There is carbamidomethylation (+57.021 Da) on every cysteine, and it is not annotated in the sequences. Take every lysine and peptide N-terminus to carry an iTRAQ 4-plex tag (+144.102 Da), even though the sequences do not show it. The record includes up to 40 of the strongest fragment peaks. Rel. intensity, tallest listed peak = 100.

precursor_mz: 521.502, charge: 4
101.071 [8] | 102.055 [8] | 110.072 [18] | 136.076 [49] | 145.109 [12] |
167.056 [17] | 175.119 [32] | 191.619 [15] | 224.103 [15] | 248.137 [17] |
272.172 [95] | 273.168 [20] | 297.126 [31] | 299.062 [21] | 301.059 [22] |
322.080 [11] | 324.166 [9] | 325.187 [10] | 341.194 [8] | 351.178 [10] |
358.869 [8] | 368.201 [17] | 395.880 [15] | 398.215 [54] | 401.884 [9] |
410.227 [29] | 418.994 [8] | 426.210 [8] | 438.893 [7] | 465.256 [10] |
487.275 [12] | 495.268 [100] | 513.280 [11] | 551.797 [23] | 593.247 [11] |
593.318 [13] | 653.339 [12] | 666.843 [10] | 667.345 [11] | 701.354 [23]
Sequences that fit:
  QHYQKETESAPGS[+79.9663]PR (99%)
Modified residues: phosphorylation on S13; Formula: C80[13C]6H136N25[15N]2O31P; Calculated monoisotopic mass: 2081.9775 Da; Intensity explained: 80%; From protein: La-related protein 1 (Larp1, Q6ZQ58); Position in protein: 486-500
Marked peaks:
101.071 [8] <imm(Q)> | 102.055 [8] <imm(E)> | 110.072 [18] <imm(H)> | 136.076 [49] <imm(Y)> | 145.109 [12] <tag ion> |
167.056 [17] <n/a> | 175.119 [32] <y1> | 191.619 [15] <n/a> | 224.103 [15] <n/a> | 248.137 [17] <y5-H3PO4 2+> |
272.172 [95] <y2> | 273.168 [20] <b1> | 297.126 [31] <y5 2+> | 299.062 [21] <n/a> | 301.059 [22] <n/a> |
322.080 [11] <int. PGS[+79.9663]> | 324.166 [9] <n/a> | 325.187 [10] <b5 3+> | 341.194 [8] <y3-H3PO4> | 351.178 [10] <b4 2+> |
358.869 [8] <n/a> | 368.201 [17] <b6 3+> | 395.880 [15] <n/a> | 398.215 [54] <y4-H3PO4> | 401.884 [9] <b7 3+> |
410.227 [29] <b2> | 418.994 [8] <n/a> | 426.210 [8] <n/a> | 438.893 [7] <n/a> | 465.256 [10] <n/a> |
487.275 [12] <b5 2+> | 495.268 [100] <y5-H3PO4> | 513.280 [11] <n/a> | 551.797 [23] <b6 2+> | 593.247 [11] <y5> |
593.318 [13] <b7-H2O 2+> | 653.339 [12] <y7-H3PO4> | 666.843 [10] <b8 2+> | 667.345 [11] <b8 2+ isotope> | 701.354 [23] <b4>

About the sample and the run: Sample organism: Mus musculus. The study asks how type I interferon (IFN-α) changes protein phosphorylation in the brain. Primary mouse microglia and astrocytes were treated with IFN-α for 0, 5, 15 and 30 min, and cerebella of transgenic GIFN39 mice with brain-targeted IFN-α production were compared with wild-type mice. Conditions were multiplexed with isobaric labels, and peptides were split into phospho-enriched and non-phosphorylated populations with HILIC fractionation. Recorded for this sample: material: primary astrocytes; extract: singly phosphorylated peptides; fraction: 2. Digestion protease: trypsin. Instrument for these spectra: Q Exactive.